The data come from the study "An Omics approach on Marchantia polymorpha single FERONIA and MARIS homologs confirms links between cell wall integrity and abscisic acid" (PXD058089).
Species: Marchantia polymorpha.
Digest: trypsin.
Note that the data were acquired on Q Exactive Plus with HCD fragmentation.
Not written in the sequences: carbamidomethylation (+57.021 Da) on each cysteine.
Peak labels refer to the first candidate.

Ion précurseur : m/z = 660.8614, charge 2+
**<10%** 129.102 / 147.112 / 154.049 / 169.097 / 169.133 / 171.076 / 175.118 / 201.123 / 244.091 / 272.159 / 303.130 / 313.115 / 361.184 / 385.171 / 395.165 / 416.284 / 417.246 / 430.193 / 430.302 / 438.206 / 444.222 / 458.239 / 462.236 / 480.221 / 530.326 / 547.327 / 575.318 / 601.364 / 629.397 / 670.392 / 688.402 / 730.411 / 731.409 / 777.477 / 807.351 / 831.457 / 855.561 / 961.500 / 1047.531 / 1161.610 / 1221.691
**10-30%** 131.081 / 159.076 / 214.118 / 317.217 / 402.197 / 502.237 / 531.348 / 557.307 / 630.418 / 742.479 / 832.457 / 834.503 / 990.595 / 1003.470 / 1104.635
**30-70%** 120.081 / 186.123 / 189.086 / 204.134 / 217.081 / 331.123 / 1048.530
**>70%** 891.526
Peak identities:
* 147.112 = y1 +K
* 204.134 = y2 +G
* 317.217 = y3 +L
* 430.302 = y4 +I
* 531.348 = y5 +T
* 630.418 = y6 +V
* 777.477 = y7 +F
* 834.503 = y8 +G
* 891.526 = y9 +G
* 990.595 = y10 +V
* 1104.635 = y11 +N
* 217.081 = b2 +SE
* 331.123 = b3 +N
* 430.193 = b4 +V
* 129.102 = y1-H2O
* 186.123 = y2-H2O
* 313.115 = b3-H2O
* 189.086 = a2
* 303.130 = a3
* 402.197 = a4
* 201.123 = int. VT
* 214.118 = int. NV
* 244.091 = int. EN
* 361.184 = int. VGGF
* 120.081 = immonium F
Rank 1: SENVGGFVTILGK 99%
PTMs: none
Theoretical neutral mass: 1319.7085 Da
Mass error: -0.2 ppm
Explained intensity: 63%
Bond coverage: 11 of 12
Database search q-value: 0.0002